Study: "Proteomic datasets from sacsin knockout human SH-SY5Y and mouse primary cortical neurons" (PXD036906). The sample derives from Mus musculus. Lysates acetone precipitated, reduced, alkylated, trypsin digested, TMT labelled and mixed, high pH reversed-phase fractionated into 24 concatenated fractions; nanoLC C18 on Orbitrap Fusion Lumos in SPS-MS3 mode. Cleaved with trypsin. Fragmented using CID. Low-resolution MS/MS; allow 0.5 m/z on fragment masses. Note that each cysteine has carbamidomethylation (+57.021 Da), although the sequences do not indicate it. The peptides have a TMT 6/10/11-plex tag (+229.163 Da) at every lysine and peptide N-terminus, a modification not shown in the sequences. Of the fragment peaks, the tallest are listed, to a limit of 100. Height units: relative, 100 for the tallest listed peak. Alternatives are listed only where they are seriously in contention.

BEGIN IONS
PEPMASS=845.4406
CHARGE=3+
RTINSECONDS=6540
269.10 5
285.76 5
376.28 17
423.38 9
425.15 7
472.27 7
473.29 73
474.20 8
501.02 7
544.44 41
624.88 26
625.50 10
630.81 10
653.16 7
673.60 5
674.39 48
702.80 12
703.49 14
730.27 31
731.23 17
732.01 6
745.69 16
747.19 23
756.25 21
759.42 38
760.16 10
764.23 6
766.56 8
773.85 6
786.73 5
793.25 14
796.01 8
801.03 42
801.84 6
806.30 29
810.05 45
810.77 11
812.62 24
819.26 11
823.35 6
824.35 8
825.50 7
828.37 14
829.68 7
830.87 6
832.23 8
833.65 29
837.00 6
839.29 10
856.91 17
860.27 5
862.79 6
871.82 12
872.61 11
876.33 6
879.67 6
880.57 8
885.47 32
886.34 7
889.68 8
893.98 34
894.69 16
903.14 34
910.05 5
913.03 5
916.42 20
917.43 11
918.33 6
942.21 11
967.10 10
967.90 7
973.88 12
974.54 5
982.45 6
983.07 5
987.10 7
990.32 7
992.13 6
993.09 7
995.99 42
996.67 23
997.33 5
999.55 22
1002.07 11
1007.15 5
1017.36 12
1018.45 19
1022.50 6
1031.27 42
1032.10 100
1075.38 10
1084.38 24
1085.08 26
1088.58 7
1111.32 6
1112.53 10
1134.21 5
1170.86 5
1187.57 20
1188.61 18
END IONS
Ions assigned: 376.28 y1, 473.29 y2, 544.44 y3, 730.27 y4, 916.42 y5, 1017.36 y6, 1187.57 y8, 764.23 b4, 624.88 b8²⁺, 674.39 b9²⁺, 702.80 b10²⁺, 759.42 b11²⁺, 810.05 b12²⁺, 903.14 b13²⁺, 995.99 b14²⁺, 1031.27 b15²⁺, 1112.53 y7-H2O, 801.03 b12-H2O²⁺, 893.98 b13-H2O²⁺, 474.20 y2+i, 731.23 y4+i, 917.43 y5+i, 1188.61 y8+i
Matches:
* VCCDYALHVGITWWAPK (confident)
Mods: only the fixed ones; Theoretical neutral mass: 2533.3016 Da; Mass error: -0.6 ppm; Share of listed intensity explained: 42%; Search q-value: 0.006; Protein: Dihydropyrimidinase-related protein 5 (Dpysl5, Q9EQF6); Organism: Mus musculus; Order not shown by the fragments: V1-D4, Y5-H8